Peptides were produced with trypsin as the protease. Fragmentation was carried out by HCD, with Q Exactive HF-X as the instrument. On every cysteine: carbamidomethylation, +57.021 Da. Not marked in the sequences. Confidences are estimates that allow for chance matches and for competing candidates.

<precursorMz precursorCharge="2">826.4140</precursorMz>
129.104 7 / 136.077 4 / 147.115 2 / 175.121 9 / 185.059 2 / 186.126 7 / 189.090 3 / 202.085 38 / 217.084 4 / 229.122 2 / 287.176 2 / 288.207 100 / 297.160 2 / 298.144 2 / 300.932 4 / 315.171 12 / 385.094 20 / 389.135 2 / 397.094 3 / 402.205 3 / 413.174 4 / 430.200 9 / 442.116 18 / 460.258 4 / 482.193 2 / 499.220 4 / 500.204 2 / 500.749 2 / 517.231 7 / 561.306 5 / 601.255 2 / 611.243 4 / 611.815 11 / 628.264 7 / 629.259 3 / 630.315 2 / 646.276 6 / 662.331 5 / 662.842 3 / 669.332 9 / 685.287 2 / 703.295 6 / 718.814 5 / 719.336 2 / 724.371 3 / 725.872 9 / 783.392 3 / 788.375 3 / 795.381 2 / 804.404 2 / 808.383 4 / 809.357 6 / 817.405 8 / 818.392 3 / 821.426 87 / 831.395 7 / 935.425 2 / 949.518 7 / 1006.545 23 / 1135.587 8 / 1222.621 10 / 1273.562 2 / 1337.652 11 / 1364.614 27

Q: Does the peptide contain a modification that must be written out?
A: No, nothing to report.

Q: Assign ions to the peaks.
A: 175.12 (y1+ +R), 288.21 (y2+ +I), 460.26 (y4+ +GD), 561.31 (y5+ +T), 724.37 (y6+ +Y), 821.43 (y7+ +P), 949.52 (y8+ +K), 1006.55 (y9+ +G), 1135.59 (y10+ +E), 1222.62 (y11+ +S), 611.82 (y11++), 1337.65 (y12+ +D), 669.33 (y12++), 725.87 (y13++ +I), 202.09 (b2+ +SN), 315.17 (b3+ +I), 430.20 (b4+ +D), 517.23 (b5+ +S), 646.28 (b6+ +E), 703.30 (b7+ +G), 831.40 (b8+ +K), 1364.61 (b13+), 804.40 (y7-NH3+), 185.06 (b2-NH3+), 297.16 (b3-H2O+), 298.14 (b3-NH3+), 413.17 (b4-NH3+), 499.22 (b5-H2O+), 500.20 (b5-NH3+), 628.26 (b6-H2O+), 685.29 (b7-H2O+), 287.18 (a3+), 402.21 (a4+), 817.41 (precursor-H2O++), 186.13 (internal-GK), 189.09 (internal-SE-CO), 217.08 (internal-SE), 229.12 (internal-ID), 389.14 (internal-DSEG), 136.08 (imm. Y)

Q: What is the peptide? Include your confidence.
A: SNIDSEGKPYTGDIR (99%)